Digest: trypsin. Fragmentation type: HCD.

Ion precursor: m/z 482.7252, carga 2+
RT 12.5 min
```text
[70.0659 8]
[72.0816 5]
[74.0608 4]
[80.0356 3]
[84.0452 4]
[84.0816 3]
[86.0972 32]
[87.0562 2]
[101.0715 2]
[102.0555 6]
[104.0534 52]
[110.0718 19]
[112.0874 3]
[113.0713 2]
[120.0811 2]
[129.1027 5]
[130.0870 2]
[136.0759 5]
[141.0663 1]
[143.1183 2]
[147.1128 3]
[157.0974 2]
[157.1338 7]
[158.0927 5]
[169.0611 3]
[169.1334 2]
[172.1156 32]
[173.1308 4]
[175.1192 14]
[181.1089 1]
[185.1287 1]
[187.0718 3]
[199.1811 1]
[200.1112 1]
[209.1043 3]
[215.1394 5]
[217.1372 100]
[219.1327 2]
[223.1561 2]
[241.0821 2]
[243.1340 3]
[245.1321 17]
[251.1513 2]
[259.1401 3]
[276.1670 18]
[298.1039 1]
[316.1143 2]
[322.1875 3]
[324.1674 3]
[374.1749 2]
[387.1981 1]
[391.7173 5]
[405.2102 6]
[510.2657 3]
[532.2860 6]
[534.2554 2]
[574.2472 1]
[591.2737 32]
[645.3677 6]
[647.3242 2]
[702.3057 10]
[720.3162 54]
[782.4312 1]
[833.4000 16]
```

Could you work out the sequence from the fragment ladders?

A neutral mass of 963.436 Da follows from the precursor at m/z 482.7252 with charge 2+.

From the C-terminus, the y series, with water plus one proton (19.018) as its origin:
y1 175.1192: +156.1014 = R
y2 276.1670: +101.0478 = T
y3 405.2102: +129.0432 = E
y4 534.2554: +129.0452 = E
y5 591.2737: +57.0183 = G
y6 720.3162: +129.0425 = E
y7 833.4000: +113.0838 = L/I
Intact peptide (MH+) less the final y ion: 131.04 = M

Reading the b ions from the N-terminus, with a proton (1.007) as the start:
b2 245.1321: +244.1248 = a gap that could be F + P, or L/I + M
b3 374.1749: +129.0428 = E

Spectrum assigned to MLEGEETR (calc. 963.433 Da). The masses do not tell L from I, so that choice is not read from the ladders.

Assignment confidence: near certain
Fragment ions:
* 175.12 = y1
* 276.17 = y2
* 405.21 = y3
* 534.26 = y4
* 591.27 = y5
* 720.32 = y6
* 833.40 = y7
* 245.13 = b2
* 374.17 = b3
* 158.09 = y1-NH3
* 259.14 = y2-NH3
* 387.20 = y3-H2O
* 574.25 = y5-NH3
* 702.31 = y6-H2O
* 217.14 = a2
* 169.06 = internal-EG-H2O
* 187.07 = internal-EG
* 215.14 = internal-LE-CO
* 243.13 = internal-LE
* 298.10 = internal-EGE-H2O
* 316.11 = internal-EGE
* 74.06 = immonium T
* 84.05 = immonium E-H2O
* 86.10 = immonium L/I
* 102.06 = immonium E
* 104.05 = immonium M
* 112.09 = immonium R-NH3